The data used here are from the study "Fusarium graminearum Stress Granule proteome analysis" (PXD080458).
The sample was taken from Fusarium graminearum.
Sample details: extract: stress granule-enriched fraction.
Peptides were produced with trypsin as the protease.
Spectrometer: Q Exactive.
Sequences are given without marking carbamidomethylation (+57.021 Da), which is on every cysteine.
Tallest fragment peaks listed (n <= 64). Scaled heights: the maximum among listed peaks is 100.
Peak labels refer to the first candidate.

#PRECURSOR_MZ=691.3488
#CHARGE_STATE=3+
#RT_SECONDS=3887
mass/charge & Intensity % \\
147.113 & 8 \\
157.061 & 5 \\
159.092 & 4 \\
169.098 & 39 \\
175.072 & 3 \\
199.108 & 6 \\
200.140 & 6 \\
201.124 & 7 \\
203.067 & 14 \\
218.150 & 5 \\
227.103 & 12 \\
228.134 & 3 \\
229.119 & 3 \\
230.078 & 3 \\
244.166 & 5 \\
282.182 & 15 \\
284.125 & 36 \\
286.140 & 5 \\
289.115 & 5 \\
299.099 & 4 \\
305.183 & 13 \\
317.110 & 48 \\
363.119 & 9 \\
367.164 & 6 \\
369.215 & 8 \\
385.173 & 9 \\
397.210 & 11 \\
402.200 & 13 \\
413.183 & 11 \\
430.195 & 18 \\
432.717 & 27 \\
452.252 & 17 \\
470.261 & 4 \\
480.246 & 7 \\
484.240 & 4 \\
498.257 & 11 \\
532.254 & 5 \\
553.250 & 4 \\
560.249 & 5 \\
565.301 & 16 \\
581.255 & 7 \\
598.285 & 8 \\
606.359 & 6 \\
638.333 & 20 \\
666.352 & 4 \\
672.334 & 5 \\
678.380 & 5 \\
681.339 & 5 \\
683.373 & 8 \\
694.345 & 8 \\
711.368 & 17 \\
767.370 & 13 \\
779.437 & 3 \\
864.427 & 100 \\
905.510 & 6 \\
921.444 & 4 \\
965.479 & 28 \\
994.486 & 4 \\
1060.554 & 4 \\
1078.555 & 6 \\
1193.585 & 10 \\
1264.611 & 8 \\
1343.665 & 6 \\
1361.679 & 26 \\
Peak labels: y7 = 864.427, b3 = 317.110, int. PA = 169.098, int. PAD = 284.125, y8 = 965.479, y7^2+ = 432.717, y12 = 1361.679, y5 = 638.333, b4 = 430.195, y4 = 452.252, b7 = 711.368, int. PALPAD = 565.301, int. LPA = 282.182, b2 = 203.067, y3 = 305.183, y6 = 767.370, a4 = 402.200, int. PE = 227.103, int. PEW = 413.183, int. LPAD = 397.210, int. PADLT = 498.257, y10 = 1193.585, b7-NH3 = 694.345, a7 = 683.373, b6 = 598.285, y1 = 147.113, b6-NH3 = 581.255, y2-NH3 = 201.124, y12-H2O = 1343.665, y9 = 1078.555, y2-H2O = 200.140, int. TP = 199.108, y2 = 218.150, y12-H2O^2+ = 672.334, int. PEWF = 560.249, y12^2+ = 681.339, a3 = 289.115, Imm-W = 159.092, y9-H2O = 1060.554, b3-H2O = 299.099, b10 = 994.486, int. DL = 229.119, a2 = 175.072, int. DN = 230.078, int. NL = 228.134
Matches:
1. SDNLPALPADLTPEWFSAK - very strong
PTMs: none
Elemental formula: C95H142N22O30
Calculated monoisotopic mass: 2071.0262 Da
Intensity explained: 86%
Bond coverage: 15 of 18
Observed mass: 2071.025 Da
Residues whose order the peaks leave open: S1-D2, P5-A6, P8-A9